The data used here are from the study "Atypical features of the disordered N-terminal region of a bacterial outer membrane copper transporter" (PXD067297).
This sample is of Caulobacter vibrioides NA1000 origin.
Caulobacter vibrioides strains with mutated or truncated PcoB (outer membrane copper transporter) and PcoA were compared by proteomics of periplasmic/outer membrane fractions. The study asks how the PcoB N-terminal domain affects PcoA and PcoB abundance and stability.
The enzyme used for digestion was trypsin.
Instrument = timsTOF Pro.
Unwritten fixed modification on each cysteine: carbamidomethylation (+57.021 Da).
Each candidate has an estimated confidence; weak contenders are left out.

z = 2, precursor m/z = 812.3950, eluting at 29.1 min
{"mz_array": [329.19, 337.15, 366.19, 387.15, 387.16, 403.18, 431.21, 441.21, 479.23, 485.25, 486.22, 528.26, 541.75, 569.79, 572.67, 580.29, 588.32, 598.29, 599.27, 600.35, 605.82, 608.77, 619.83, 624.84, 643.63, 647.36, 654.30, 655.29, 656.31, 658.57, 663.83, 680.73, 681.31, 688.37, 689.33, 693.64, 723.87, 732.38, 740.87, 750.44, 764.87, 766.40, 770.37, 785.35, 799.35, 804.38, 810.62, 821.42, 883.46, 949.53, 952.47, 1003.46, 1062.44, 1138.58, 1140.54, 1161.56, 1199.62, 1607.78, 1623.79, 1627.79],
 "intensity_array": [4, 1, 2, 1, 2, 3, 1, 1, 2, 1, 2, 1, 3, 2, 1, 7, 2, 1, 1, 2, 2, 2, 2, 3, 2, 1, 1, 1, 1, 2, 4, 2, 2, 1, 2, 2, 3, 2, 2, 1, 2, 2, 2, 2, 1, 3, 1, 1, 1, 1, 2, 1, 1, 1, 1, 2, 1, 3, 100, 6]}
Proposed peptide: SGGGQVWMQINHPGR
Certainty: highly likely, 90%
Molecular formula: C69H106N24O20S
Calculated monoisotopic mass: 1622.7736 Da
Error: +1.1 ppm
Matched intensity: 57%
Precursor neutral mass: 1622.775 Da
Residues whose order the peaks leave open: S1-Q5, M8-I10, N11-H12, P13-R15
Fragment ions: 329.19 = y3 +PGR | 580.29 = y5 +NH | 952.47 = y8 +MQI | 569.79 = y9 2+ +W | 387.16 = b5 | 486.22 = b6 +V | 654.30 = b7-H2O | 655.29 = b7-NH3 | 785.35 = b8-H2O | 1623.79 = parent